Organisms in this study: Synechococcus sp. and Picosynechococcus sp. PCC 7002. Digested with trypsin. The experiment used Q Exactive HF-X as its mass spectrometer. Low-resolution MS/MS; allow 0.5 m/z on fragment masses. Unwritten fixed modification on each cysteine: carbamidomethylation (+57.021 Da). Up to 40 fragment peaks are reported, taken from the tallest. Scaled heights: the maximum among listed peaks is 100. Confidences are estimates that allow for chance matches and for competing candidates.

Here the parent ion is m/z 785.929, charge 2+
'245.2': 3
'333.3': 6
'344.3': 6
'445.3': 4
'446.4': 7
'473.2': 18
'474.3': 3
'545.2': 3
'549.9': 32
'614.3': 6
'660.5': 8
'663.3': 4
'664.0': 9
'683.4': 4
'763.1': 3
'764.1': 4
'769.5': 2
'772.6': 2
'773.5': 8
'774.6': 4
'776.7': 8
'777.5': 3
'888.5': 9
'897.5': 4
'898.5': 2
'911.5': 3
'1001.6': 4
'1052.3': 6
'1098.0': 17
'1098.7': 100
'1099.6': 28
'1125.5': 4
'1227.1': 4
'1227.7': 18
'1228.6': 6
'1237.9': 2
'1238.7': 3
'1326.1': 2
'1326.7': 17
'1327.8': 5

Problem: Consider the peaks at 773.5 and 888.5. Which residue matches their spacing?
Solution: A residue mass of 115.0, that of aspartate (D), matches the observed gap of 115.0.

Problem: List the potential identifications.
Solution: MIVEPIDLDVIASR
Match probability: 0.99

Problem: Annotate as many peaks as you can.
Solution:
y3: 333.3
b3: 344.3
a4: 445.3
y4: 446.4
b4: 473.2
b4 13C: 474.3
y5: 545.2
y10++: 549.9
y11++: 614.3
y6: 660.5
y12++: 664.0
b6: 683.4
y7: 773.5
y7 13C: 774.6
y8: 888.5
b8: 911.5
y9: 1001.6
y10: 1098.7
y10 13C: 1099.6
b10: 1125.5
y11: 1227.7
y11 13C: 1228.6
b11: 1238.7
y12: 1326.7
y12 13C: 1327.8

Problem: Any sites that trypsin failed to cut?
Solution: Zero missed sites.

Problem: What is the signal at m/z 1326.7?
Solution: The peak at m/z 1326.7 belongs to y12, i.e. the last 12 residues (VEPIDLDVIASR), charge 1+.

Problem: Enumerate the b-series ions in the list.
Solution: b3, b4, b6, b8, b10 and b11.